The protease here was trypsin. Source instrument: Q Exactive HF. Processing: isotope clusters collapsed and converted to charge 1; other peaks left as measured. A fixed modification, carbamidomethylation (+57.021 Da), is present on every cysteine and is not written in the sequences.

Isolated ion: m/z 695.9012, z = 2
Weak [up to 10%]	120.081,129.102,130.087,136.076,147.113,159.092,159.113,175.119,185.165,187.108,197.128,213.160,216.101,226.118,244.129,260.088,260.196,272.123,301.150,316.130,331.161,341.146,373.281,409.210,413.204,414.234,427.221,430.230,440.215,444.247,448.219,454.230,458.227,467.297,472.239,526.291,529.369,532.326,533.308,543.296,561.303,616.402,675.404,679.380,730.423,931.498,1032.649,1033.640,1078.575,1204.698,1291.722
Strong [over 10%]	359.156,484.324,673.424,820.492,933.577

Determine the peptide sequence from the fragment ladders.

At charge 2+, a precursor m/z of 695.9012 gives a neutral mass of 1389.788 Da.

We read the y series from the C-terminus, starting from water plus a proton (19.018):
y1 147.113: +128.095 = K
y2 260.196: +113.083 = L/I
y3 373.281: +113.085 = L/I
y? 529.369: +156.088 = possibly R, or G + V
y? 616.402: +87.033 = S
y? 673.424: +57.022 = G
y? 820.492: +147.068 = F
y? 933.577: +113.085 = L/I
y? 1032.649: +99.072 = V
y? 1204.698: +172.049 = possibly D + G
y? 1291.722: +87.024 = S
Gap between the last y ion and the whole peptide (MH+): 99.07 = V

b series, read from the N-terminus, beginning at a proton (1.007):
b2 187.108: +186.101 = possibly S + V
b3 244.129: +57.021 = G
b4 359.156: +115.027 = D
b5 458.227: +99.071 = V

Combined: VSGDVLFGS{156.088}LLK. These steps give only the mass of each gap. Read L as L or I.

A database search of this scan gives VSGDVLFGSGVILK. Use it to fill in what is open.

GV accounts for the 156.088 gap (calc. 156.090).
Total: 1389.787 Da calculated, 1389.788 Da from the precursor.

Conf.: almost certain, 99%
Annotation: {"120.081": "immonium F", "129.102": "y1-H2O", "130.087": "y1-NH3", "147.113": "y1", "159.113": "a2", "187.108": "b2", "226.118": "b3-H2O", "244.129": "b3", "260.088": "internal SGD", "260.196": "y2", "272.123": "internal GDV", "301.150": "internal GSGV", "331.161": "a4", "341.146": "b4-H2O", "359.156": "b4", "373.281": "y3", "430.230": "a5", "440.215": "b5-H2O", "458.227": "b5", "467.297": "y9++", "529.369": "y5", "616.402": "y6", "673.424": "y7", "820.492": "y8", "933.577": "y9", "1032.649": "y10", "1204.698": "y12", "1291.722": "y13"}